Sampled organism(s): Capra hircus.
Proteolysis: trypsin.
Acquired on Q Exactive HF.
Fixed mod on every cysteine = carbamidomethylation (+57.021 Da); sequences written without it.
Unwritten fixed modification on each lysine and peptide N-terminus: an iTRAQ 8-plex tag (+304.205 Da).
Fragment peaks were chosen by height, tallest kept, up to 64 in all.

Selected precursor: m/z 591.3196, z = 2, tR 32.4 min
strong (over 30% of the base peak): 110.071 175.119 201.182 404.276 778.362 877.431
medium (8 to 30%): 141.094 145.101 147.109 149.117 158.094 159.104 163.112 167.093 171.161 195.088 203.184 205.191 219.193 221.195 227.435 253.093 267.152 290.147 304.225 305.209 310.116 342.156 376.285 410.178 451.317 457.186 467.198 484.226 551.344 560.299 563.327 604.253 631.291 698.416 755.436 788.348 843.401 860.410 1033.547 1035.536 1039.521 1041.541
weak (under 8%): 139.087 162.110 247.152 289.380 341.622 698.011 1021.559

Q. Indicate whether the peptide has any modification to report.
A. No modifications to list.

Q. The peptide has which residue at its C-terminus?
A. Arginine, R.

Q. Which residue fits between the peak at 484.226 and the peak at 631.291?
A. Observed 147.065, residue mass 147.068, matched to phenylalanine (F).

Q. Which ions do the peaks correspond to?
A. 175.12 is y1 +R, 290.15 is y2 +D, 484.23 is y4 +GH, 631.29 is y5 +F, 778.36 is y6 +F, 404.28 is b1 +V, 551.34 is b2 +F, 698.42 is b3 +F, 755.44 is b4 +G, 158.09 is y1-17, 410.18 is y3-17, 467.20 is y4-17, 376.29 is a1, 167.09 is internal-GH-28, 195.09 is internal-GH, 253.09 is internal-HD, 310.12 is internal-GHD, 342.16 is internal-FGH, 110.07 is Imm-H

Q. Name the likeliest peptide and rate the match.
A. VFFGHDR [99%]

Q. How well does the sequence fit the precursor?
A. That is an error of -4.2 ppm, since the calculated m/z is 591.3221.

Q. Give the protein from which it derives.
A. Trafficking protein particle complex subunit 8 (TRAPPC8, A0A452E527), residues 678 to 684 (not unique: other genes encoding it, 7).